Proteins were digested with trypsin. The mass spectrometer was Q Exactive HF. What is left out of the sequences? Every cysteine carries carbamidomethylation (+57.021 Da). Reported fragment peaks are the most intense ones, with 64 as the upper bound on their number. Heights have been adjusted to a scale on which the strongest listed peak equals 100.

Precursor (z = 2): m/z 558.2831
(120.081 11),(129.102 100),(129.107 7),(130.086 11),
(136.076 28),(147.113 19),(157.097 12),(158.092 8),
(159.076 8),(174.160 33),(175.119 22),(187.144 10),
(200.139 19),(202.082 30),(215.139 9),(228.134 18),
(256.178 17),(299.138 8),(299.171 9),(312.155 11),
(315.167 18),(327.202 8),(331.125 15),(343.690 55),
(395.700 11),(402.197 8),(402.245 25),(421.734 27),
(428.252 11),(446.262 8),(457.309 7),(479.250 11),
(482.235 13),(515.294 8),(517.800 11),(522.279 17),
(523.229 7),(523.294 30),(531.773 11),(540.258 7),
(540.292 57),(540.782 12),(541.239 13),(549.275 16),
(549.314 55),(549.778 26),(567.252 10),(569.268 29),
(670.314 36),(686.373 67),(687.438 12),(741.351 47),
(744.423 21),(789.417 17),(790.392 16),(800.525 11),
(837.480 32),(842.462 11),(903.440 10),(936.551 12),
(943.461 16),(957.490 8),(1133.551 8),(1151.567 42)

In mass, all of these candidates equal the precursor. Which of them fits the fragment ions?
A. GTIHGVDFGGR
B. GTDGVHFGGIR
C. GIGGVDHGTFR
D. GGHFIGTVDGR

GTDGVHFGGIR, listed as B. Tally of matched b and y ions: 4 for A, 12 for B, 2 for C and 1 for D.

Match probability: 99%
Peak labels: 686.373 is y6 | 549.314 is y5 | 343.690 is y6^2+ | 421.734 is y8^2+ | 402.245 is y4 | 175.119 is y1 | 228.134 is GGI internal | 549.275 is p-18^2+ | 331.125 is b4 | 120.081 is imm(F) | 842.462 is y8 | 479.250 is y9^2+ | 567.252 is b6 | 159.076 is b2 | 158.092 is y1-17 | 957.490 is y9